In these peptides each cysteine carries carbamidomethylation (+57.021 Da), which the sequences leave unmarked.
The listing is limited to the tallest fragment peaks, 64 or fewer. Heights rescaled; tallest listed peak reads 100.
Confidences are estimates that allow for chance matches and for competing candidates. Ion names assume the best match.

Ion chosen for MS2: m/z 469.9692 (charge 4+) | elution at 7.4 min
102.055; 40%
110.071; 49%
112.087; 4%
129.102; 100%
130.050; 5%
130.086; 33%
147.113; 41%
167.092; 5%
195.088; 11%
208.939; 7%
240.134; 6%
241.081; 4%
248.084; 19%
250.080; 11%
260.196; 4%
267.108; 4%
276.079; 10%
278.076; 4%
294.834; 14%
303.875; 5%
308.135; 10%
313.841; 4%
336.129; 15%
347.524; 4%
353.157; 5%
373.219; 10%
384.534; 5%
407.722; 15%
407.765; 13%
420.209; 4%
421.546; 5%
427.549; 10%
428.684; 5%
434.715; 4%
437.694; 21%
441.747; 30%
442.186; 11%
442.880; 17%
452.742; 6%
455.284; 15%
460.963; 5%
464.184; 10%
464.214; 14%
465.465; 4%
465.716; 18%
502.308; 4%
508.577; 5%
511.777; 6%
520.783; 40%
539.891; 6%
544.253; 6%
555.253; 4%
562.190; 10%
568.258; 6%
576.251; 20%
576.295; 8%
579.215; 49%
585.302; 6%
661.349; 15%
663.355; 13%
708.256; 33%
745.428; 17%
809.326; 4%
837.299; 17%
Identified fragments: 147.113 = y_1+ +K | 260.196 = y_2+ +I | 745.428 = y_7+ | 373.219 = y_7++ | 441.747 = y_8++ +H | 294.834 = y_8+++ | 313.841 = y_9+++ +G | 520.783 = y_10++ +T | 347.524 = y_10+++ | 585.302 = y_11++ +E | 336.129 = b_3+ +[-17.0265]-QSH | 464.184 = b_4+ +Q | 579.215 = b_5+ +D | 708.256 = b_6+ +E | 837.299 = b_7+ +E | 809.326 = b_15++ | 539.891 = b_15+++ | 129.102 = y_1-H2O+ | 130.086 = y_1-NH3+ | 511.777 = y_10-H2O++ | 576.295 = y_11-H2O++ | 562.190 = b_5-NH3+ | 308.135 = a_3+ | 465.465 = parent-H2O++++ | 465.716 = parent-NH3++++ | 167.092 = internal GH-CO | 195.088 = internal GH | 353.157 = internal SHQ | 102.055 = Imm-E | 110.071 = Imm-H | 112.087 = Imm-R-NH3
Best hit: [-17.0265]-QSHQDEETGHGQRGSIK
Confidence in the match: 0.99
Next best: none found
Modifications: cyclisation to pyroglutamate on the N-terminus | Chemical formula: C75H117N27O30 | Monoisotopic mass: 1875.8460 Da | Mass error: +0.9 ppm | Share of listed intensity explained: 67% | Backbone bonds with an ion: 10 of 16 | Order not shown by the fragments: Q1-H3, G11-S15

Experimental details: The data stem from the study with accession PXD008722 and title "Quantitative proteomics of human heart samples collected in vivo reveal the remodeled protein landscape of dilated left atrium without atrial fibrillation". The sample originates from Homo sapiens. Recorded for this sample: material: right atrium biopsy; clinical group: mitral valve regurgitation; fraction: 5. The digest was prepared with trypsin. Recorded with HCD fragmentation (instrument: Q Exactive).